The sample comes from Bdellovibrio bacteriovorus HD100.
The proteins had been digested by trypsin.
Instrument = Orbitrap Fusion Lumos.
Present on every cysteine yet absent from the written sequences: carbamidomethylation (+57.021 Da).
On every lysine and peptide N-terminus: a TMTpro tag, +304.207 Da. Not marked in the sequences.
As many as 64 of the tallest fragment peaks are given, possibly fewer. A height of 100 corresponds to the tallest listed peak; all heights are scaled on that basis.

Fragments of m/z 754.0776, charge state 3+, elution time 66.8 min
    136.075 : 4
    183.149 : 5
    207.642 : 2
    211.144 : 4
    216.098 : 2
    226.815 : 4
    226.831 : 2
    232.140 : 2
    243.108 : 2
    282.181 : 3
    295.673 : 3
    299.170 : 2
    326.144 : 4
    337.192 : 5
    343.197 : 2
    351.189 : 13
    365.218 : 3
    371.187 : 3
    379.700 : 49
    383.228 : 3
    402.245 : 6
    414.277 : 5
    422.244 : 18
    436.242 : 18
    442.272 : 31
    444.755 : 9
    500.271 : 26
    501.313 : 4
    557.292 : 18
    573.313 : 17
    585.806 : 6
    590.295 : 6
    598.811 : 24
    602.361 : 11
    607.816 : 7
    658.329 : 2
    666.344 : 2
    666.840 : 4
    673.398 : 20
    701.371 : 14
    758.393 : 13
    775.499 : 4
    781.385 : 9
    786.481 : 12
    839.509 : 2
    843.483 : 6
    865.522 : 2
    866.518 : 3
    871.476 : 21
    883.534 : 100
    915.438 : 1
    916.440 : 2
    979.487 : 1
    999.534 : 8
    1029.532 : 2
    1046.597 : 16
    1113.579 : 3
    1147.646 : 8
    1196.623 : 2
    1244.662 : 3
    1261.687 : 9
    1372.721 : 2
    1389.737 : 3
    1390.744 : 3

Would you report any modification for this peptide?
No modifications to list.

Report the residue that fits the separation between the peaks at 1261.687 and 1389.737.
The gap is 128.050, which matches glutamine (Q), residue mass 128.059.

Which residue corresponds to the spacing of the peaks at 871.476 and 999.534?
The step is 128.058; glutamine (Q) has residue mass 128.059 and matches it.

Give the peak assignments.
{"232.140": "y_2", "402.245": "y_4", "501.313": "y_5", "602.361": "y_6", "673.398": "y_7", "786.481": "y_8", "883.534": "y_9", "1046.597": "y_10", "1147.646": "y_11", "1261.687": "y_12", "1389.737": "y_13", "442.272": "b_1", "573.313": "b_2", "701.371": "b_3", "351.189": "b_3++", "758.393": "b_4", "379.700": "b_4++", "871.476": "b_5", "436.242": "b_5++", "999.534": "b_6", "500.271": "b_6++", "1113.579": "b_7", "557.292": "b_7++", "607.816": "b_8++", "865.522": "y_9-H2O", "1244.662": "y_12-NH3", "1372.721": "y_13-NH3", "371.187": "b_4-NH3++", "1196.623": "b_8-H2O", "598.811": "b_8-H2O++", "414.277": "a_1", "843.483": "a_5", "183.149": "PL-CO internal", "211.144": "PL internal", "216.098": "NT internal", "243.108": "QN internal", "282.181": "PLA internal", "299.170": "QGL internal", "343.197": "ATVA internal", "383.228": "PLAT internal", "136.075": "immonium Y", "1390.744": "y_13 M+1"}

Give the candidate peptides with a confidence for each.
HMQGLQNTYPLATVAVGR
Match confidence: 99%
Other contenders: nothing close

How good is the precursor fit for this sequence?
Calculated m/z: 754.0779; error: -0.4 ppm.

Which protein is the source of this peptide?
Heat-shock protein HSP33 homologue (Bd1255, Q6MNJ8), residues 29 to 46.